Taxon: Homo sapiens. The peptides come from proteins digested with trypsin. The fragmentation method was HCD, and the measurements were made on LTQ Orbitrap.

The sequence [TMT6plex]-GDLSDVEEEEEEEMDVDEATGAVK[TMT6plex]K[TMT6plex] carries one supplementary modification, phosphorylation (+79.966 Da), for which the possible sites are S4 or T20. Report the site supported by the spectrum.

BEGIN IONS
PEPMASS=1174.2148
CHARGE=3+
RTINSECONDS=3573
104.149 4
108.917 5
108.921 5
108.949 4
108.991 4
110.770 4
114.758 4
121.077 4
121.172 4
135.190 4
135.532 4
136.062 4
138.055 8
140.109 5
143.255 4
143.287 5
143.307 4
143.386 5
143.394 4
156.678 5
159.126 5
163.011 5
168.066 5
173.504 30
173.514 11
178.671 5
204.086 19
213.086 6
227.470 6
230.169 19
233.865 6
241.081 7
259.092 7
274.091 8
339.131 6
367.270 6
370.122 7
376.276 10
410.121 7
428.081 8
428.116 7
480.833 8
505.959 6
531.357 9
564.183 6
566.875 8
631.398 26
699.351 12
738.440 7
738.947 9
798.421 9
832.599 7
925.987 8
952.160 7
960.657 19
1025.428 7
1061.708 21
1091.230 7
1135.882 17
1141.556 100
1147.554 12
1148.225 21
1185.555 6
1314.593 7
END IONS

S4 is the site: [TMT6plex]-GDLS[Phospho]DVEEEEEEEMDVDEATGAVK[TMT6plex]K[TMT6plex]. The site that agrees with y6^2 at 531.357, y8^2 at 631.398 and y6 at 1061.708 is S4 and not T20.

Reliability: secure, 99%
Interpreted peaks: intact tag = 230.169, internal-EE-H2O = 241.081, internal-EE = 259.092, y2^2 = 367.270, y1 = 376.276, y5^2 = 480.833, y6^2 = 531.357, y7^2 = 566.875, y8^2 = 631.398, b5-H3PO4 = 699.351, y10^2 = 738.440, y10^2 isotope = 738.947, b6-H3PO4 = 798.421, y3 = 832.599, y5 = 960.657, b7 = 1025.428, y6 = 1061.708, prec-H3PO4^3 = 1141.556, b9-H3PO4 = 1185.555, b10-H3PO4 = 1314.593